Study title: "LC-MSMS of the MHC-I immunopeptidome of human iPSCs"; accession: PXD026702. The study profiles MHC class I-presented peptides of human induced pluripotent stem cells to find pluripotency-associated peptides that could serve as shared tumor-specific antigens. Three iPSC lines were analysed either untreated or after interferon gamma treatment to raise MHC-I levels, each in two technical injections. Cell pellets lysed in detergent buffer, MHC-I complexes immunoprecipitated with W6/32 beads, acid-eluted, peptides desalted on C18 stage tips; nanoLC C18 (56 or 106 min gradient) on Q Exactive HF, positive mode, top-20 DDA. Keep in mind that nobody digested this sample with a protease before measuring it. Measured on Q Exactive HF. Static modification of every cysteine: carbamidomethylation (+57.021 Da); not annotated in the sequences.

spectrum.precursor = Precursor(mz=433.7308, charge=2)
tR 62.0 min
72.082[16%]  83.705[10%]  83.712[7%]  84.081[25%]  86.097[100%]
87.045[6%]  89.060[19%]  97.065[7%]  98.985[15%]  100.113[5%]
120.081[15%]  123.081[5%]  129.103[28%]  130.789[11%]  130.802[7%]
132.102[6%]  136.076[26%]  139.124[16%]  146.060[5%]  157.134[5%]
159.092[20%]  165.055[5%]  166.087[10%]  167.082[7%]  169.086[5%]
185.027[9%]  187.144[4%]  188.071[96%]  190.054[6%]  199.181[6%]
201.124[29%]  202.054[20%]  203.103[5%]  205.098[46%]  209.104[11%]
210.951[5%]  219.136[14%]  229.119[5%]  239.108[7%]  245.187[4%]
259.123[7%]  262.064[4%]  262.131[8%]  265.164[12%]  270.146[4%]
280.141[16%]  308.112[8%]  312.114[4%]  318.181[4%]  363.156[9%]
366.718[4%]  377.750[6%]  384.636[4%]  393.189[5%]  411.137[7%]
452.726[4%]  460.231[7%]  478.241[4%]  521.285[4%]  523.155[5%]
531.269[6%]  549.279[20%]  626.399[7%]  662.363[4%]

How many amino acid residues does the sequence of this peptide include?
The peptide is 8 residues long.

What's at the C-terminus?
Tryptophan, written W.

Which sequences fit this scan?
HAAPTALW [99%]

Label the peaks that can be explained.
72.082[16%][none]  83.705[10%][none]  83.712[7%][none]  84.081[25%][none]  86.097[100%][immonium L/I]
87.045[6%][none]  89.060[19%][none]  97.065[7%][none]  98.985[15%][none]  100.113[5%][none]
120.081[15%][none]  123.081[5%][none]  129.103[28%][none]  130.789[11%][none]  130.802[7%][none]
132.102[6%][none]  136.076[26%][none]  139.124[16%][none]  146.060[5%][none]  157.134[5%][none]
159.092[20%][immonium W]  165.055[5%][none]  166.087[10%][none]  167.082[7%][none]  169.086[5%][none]
185.027[9%][none]  187.144[4%][none]  188.071[96%][none]  190.054[6%][none]  199.181[6%][none]
201.124[29%][none]  202.054[20%][none]  203.103[5%][none]  205.098[46%][y1+]  209.104[11%][b2+]
210.951[5%][none]  219.136[14%][none]  229.119[5%][none]  239.108[7%][none]  245.187[4%][none]
259.123[7%][none]  262.064[4%][none]  262.131[8%][b3-H2O+]  265.164[12%][none]  270.146[4%][int APT]
280.141[16%][b3+]  308.112[8%][none]  312.114[4%][none]  318.181[4%][y2+]  363.156[9%][none]
366.718[4%][none]  377.750[6%][none]  384.636[4%][none]  393.189[5%][none]  411.137[7%][none]
452.726[4%][none]  460.231[7%][b5-H2O+]  478.241[4%][b5+]  521.285[4%][a6+]  523.155[5%][none]
531.269[6%][b6-H2O+]  549.279[20%][b6+]  626.399[7%][none]  662.363[4%][b7+]

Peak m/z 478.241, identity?
The peak at m/z 478.241 is b5+: the first 5 residues (HAAPT), charge 1+.